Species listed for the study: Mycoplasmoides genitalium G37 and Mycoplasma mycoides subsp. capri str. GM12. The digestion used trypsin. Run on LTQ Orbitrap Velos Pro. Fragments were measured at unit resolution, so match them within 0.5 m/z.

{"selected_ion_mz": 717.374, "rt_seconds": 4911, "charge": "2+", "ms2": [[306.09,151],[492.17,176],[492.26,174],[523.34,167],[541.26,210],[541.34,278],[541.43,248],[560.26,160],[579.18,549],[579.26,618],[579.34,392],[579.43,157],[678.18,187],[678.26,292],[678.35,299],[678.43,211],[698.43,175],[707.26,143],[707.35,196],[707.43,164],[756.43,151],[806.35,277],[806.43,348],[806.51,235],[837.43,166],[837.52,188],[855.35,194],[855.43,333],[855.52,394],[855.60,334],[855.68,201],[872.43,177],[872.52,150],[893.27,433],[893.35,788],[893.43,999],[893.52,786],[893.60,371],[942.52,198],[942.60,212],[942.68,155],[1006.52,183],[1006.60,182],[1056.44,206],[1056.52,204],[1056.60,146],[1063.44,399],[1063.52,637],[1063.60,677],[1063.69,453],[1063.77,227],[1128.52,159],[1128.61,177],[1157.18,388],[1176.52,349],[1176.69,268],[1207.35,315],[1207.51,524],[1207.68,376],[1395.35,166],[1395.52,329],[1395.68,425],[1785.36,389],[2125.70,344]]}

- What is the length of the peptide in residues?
  A total of 14 residues.

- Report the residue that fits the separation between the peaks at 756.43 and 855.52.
  Delta = 99.09; match: valine (V) (residue mass 99.07).

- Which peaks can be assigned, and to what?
  y8+: 893.43
y10+: 1063.60
y5+: 579.26
b9+: 855.52
y11+: 1176.52
y7+: 806.43
y6+: 678.35
b6+: 541.34
b10+: 942.60
b9-H2O+: 837.52
y9+: 1006.52
b12+: 1128.61
y4+: 492.17
b6-H2O+: 523.34
b8+: 756.43
y2+: 306.09

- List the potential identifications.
  SGLLGLSQVSADMR
Probability correct: 0.99

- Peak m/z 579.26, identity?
  m/z 579.26, ion y5+, the last 5 residues (SADMR), charge 1+.

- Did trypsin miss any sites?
  There are none.